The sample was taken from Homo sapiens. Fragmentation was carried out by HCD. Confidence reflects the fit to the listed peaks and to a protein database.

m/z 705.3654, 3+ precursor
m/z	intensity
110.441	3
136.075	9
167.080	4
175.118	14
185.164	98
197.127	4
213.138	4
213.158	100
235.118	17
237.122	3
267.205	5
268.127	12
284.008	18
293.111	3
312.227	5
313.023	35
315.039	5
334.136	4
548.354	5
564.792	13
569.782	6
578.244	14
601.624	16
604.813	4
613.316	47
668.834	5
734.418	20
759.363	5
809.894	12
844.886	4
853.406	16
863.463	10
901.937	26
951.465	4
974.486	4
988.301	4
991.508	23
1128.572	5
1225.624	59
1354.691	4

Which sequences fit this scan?
* VIVPSTYEPHQEGEFILR - almost certain, 99%

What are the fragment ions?
136.075 = imm(Y); 175.118 = y1; 185.164 = a2; 197.127 = int VP; 213.158 = b2; 235.118 = int PH; 293.111 = int YE; 312.227 = b3; 334.136 = int GEF; 548.354 = y4; 564.792 = y9 2+; 578.244 = int PSTYE; 601.624 = y15 3+; 604.813 = y10-NH3 2+; 613.316 = y10 2+; 668.834 = y11-H2O 2+; 734.418 = y6; 759.363 = y12 2+; 809.894 = y13 2+; 844.886 = y14-NH3 2+; 853.406 = y14 2+; 863.463 = y7; 901.937 = y15 2+; 951.465 = y16 2+; 974.486 = y8-NH3; 991.508 = y8; 1128.572 = y9; 1225.624 = y10